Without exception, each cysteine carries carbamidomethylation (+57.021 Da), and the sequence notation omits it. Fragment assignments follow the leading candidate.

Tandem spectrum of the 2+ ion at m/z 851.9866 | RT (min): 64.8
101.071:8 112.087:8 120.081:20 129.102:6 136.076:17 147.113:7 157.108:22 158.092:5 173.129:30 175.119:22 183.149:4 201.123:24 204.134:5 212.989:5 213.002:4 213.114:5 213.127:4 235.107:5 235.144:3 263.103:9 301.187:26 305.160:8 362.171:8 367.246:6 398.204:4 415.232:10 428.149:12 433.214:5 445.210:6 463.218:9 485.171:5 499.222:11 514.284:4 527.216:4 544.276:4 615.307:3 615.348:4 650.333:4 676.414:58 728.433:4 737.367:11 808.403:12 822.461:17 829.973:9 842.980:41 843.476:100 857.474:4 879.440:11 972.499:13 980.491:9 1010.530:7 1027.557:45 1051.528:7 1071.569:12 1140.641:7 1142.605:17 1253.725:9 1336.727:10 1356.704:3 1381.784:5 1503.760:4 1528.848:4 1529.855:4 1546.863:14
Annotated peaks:
175.119  y1 +R
676.414  y5
1336.727  y11
1546.863  y13 +PL
367.246  b3 +RPL
1027.557  b9
514.284  b9(2+)
1140.641  b10 +L
1253.725  b11 +L
1381.784  b12 +Q
1528.848  b13 +F
157.108  y1-18
158.092  y1-17
305.160  y2-17
433.214  y3-17
1010.530  b9-17
842.980  p-18(2+)
843.476  p-17(2+)
235.107  internal FS
101.071  Q immonium
112.087  R-17 immonium
120.081  F immonium
1529.855  b13 13C
First choice: RPLPLTFSDLLQFR
Posterior probability: 99%
Chemical formula: C80H127N21O20
Monoisotopic mass: 1701.9566 Da
Matched intensity: 53%
Backbone bonds with an ion: 7 of 13
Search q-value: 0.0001
Protein match: Myosin IF (Myo1f, Q8CG29)
Organism: Mus musculus
Likely interfering peptide: TVFDVAVDELSLNPGK, 2+, precursor 852.45. Ions: y1 147.113, b2 201.123, y2 204.134, y3 301.187, y4 415.232, b4 463.218, y6 615.348, y7 728.433, y8 857.474, y9 972.499, y10 1071.569, y11 1142.605, y13 1356.704, y14 1503.760

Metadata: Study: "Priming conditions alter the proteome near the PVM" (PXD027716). Sample source (organism): Mus musculus. Recorded for this sample: strain: T. gondii ME49 expressing GFP and luciferase; material: bone marrow-derived dendritic cells; treatment: Toxoplasma gondii infection; time: 2 h post-infection. Proteins were cut into peptides with trypsin. The spectra come from Q Exactive HF, and fragmentation was by HCD.